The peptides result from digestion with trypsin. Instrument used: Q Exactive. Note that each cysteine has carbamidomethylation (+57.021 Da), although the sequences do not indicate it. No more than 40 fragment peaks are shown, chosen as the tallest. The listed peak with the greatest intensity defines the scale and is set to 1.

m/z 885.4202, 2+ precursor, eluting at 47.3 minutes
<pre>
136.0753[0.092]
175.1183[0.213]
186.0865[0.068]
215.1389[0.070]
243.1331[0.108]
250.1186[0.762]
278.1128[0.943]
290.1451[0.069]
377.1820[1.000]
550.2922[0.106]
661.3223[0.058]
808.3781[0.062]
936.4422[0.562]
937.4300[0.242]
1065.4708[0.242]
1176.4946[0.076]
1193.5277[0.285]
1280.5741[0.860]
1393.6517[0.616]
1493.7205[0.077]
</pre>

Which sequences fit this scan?
* NYVLSQEGAEEFLDR 99%

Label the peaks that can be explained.
immonium Y = 136.0753 | y1 = 175.1183 | a2 = 250.1186 | b2 = 278.1128 | y2 = 290.1451 | b3 = 377.1820 | y4 = 550.2922 | y5-H2O = 661.3223 | y6 = 808.3781 | y8 = 936.4422 | y9 = 1065.4708 | y10-NH3 = 1176.4946 | y10 = 1193.5277 | y11 = 1280.5741 | y12 = 1393.6517

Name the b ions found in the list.
b2 and b3.

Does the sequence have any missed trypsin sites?
It has none.